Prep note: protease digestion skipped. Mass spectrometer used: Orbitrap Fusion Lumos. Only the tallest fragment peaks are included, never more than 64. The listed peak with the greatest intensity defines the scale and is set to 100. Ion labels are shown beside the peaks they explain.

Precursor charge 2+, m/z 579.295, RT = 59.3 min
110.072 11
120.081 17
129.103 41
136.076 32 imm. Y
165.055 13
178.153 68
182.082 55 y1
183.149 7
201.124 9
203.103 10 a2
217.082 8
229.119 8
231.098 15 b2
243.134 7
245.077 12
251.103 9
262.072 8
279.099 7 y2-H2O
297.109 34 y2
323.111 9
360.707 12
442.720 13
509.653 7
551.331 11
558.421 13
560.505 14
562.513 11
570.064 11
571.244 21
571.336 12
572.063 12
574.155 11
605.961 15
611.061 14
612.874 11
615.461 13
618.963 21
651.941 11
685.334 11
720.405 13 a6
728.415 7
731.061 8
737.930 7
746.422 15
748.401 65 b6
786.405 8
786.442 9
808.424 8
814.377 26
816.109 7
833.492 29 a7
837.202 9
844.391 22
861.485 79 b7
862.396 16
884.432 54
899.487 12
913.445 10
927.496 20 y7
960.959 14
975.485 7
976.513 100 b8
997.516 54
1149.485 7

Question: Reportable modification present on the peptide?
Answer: No reportable modification.

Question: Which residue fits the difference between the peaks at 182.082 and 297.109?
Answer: gap=115.027; residue=aspartate (D); residue mass=115.027

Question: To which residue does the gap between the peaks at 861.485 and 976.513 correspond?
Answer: The gap amounts to 115.028; the matching residue is aspartate (D) at residue mass 115.027.

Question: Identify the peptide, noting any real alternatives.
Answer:
1) TEVRYVIDY (0.99)

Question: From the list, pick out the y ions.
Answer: y1, y2 and y7.

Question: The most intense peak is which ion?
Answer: m/z 976.513 corresponds to b8, i.e. the first 8 residues (TEVRYVID), charge 1+.

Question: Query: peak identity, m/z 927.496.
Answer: That peak, m/z 927.496, is y7: the last 7 residues (VRYVIDY), charge 1+.